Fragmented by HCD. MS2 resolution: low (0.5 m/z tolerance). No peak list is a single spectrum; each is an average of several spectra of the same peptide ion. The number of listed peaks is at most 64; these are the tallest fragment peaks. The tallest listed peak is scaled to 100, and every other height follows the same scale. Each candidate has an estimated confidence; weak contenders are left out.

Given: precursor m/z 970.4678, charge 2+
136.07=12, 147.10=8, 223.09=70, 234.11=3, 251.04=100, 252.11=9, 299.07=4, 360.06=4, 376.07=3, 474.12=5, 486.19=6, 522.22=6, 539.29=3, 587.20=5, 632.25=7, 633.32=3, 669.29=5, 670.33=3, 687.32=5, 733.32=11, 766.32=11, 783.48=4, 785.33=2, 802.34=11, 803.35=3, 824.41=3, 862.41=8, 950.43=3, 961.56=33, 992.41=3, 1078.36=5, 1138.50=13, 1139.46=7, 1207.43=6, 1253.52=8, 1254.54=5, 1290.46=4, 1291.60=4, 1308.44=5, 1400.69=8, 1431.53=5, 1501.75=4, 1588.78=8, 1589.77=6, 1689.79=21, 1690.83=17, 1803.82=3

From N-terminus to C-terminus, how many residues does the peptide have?
Residue count: 16.

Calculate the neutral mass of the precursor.
The m/z less the proton mass (1.00728), all multiplied by 2, is 1938.921 Da.

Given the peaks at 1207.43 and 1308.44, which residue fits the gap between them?
The gap amounts to 101.01; the matching residue is threonine (T) at residue mass 101.05.

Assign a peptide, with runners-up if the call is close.
HLTSTFDFEETKEDIK, 99%

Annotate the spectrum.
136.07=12 [none], 147.10=8 [y1+], 223.09=70 [a2+], 234.11=3 [b2-NH3+], 251.04=100 [b2+], 252.11=9 [none], 299.07=4 [none], 360.06=4 [none], 376.07=3 [none], 474.12=5 [none], 486.19=6 [y4-H2O+], 522.22=6 [b5-H2O+], 539.29=3 [none], 587.20=5 [none], 632.25=7 [y5+], 633.32=3 [y5+ M+1], 669.29=5 [b6-H2O+], 670.33=3 [b6-H2O+ M+1], 687.32=5 [b6+], 733.32=11 [y6+], 766.32=11 [none], 783.48=4 [b13++], 785.33=2 [b7-NH3+], 802.34=11 [b7+], 803.35=3 [b7+ M+1], 824.41=3 [none], 862.41=8 [y7+], 950.43=3 [none], 961.56=33 [precursor-H2O++], 992.41=3 [none], 1078.36=5 [b9+], 1138.50=13 [y9+], 1139.46=7 [y9+ M+1], 1207.43=6 [b10+], 1253.52=8 [y10+], 1254.54=5 [y10+ M+1], 1290.46=4 [b11-H2O+], 1291.60=4 [b11-H2O+ M+1], 1308.44=5 [b11+], 1400.69=8 [y11+], 1431.53=5 [none], 1501.75=4 [y12+], 1588.78=8 [y13+], 1589.77=6 [y13+ M+1], 1689.79=21 [y14+], 1690.83=17 [y14+ M+1], 1803.82=3 [none]

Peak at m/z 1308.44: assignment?
At m/z 1308.44 the ion is b11+, which denotes the first 11 residues (HLTSTFDFEET), charge 1+.

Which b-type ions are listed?
b2, b6, b7, b9, b10, b11 and b13.

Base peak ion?
m/z 251.04 is identified as b2+, representing the first 2 residues (HL), charge 1+.